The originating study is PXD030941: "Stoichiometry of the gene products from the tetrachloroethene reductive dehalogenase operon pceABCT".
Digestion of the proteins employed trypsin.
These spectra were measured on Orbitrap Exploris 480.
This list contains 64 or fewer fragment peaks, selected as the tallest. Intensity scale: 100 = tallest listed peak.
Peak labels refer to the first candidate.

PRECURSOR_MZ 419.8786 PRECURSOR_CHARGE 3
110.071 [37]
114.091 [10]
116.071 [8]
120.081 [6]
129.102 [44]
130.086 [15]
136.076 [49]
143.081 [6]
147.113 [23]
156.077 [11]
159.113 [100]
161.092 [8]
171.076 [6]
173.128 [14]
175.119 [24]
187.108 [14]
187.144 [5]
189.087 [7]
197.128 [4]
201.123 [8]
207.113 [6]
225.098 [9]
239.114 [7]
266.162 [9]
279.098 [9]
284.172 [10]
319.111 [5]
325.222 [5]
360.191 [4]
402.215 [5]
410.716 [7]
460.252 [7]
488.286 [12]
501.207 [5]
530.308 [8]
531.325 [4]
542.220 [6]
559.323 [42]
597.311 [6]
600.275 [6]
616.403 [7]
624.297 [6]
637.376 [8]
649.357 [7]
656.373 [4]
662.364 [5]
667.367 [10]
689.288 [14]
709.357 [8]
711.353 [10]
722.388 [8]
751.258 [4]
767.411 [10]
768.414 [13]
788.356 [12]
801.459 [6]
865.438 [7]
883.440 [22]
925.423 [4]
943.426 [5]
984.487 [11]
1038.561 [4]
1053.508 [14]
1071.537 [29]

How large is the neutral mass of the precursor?
That works out to 1256.614 Da: (m/z − 1.00728) × 3.

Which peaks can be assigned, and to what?
y1 +K (147.113), y2 +H (284.172), y4 +FV (530.308), y5 +H (667.367), y6 +T (768.414), y7 +D (883.440), y8 +T (984.487), b2 +SV (187.108), y1-H2O (129.102), y1-NH3 (130.086), y2-H2O (266.162), y7-H2O (865.438), y9-H2O (1053.508), a2 (159.113), int DTHF (501.207), imm(H) (110.071), imm(F) (120.081)

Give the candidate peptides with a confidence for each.
SVSTDTHFVHK
P(correct): 99%

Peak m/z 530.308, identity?
m/z 530.308 is assigned as y4, that is, the last 4 residues (FVHK), charge 1+.

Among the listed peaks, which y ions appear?
y1, y2, y4, y5, y6, y7 and y8.

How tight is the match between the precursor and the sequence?
The mass error is -0.8 ppm, as the calculated m/z is 419.8789.